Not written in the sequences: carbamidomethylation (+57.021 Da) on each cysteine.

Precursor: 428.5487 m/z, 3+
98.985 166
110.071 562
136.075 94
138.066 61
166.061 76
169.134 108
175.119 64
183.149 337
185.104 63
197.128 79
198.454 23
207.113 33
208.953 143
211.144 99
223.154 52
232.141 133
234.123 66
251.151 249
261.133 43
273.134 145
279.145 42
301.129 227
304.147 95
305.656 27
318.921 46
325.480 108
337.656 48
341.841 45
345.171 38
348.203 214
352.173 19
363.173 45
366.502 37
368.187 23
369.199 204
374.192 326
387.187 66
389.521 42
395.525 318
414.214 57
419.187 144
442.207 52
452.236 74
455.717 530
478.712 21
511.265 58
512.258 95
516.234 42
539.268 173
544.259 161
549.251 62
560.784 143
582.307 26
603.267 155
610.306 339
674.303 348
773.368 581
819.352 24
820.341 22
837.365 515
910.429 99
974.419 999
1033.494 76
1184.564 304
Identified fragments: y1 (175.119); y2 (232.141); y3 (369.199); y3 2+ (185.104); y4 (516.234); y5 (603.267); y6 (674.303); y6 2+ (337.656); y7 (837.365); y7 2+ (419.187); y8 (974.419); y8 3+ (325.480); y9 2+ (544.259); y9 3+ (363.173); y10 (1184.564); y10 3+ (395.525); b2 (197.128); y3-NH3 (352.173); y4-CH4SO (452.236); y5-CH4SO (539.268); y6-CH4SO (610.306); y6-CH4SO 2+ (305.656); y7-CH4SO (773.368); y7-H2O (819.352); y7-NH3 (820.341); y7-CH4SO 2+ (387.187); y8-CH4SO (910.429); y8-H2O 2+ (478.712); y9-CH4SO 2+ (512.258); a2 (169.134); int(PL-CO) (183.149); int(PL) (211.144); int(LH-CO) (223.154); int(LH) (251.151); int(HY-CO) (273.134); int(HY) (301.129); int(PLH) (348.203); int(LHY) (414.214); int(PLHY) (511.265); int(PLHYA) (582.307); Imm-H (110.071); Imm-Y (136.075)
Peptide matches: {"VPLHYASM[Oxidation]HGR": 0.99}
PTMs: oxidation on M8
Molecular formula: C56H86N18O15S
Theoretical neutral mass: 1282.6241 Da
Intensity explained: 78%
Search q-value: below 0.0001
Species: Sordaria macrospora
Residues whose order the peaks leave open: none

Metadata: In terms of species, the sample is from Sordaria macrospora. Recorded for this sample: strain: R19027 (wild type); genotype: wild type; genome: PRJNA391581; material: mycelium; time: 7 days; medium: BMM liquid medium; method: trypsin digestion, pH 8. The digest was prepared with trypsin.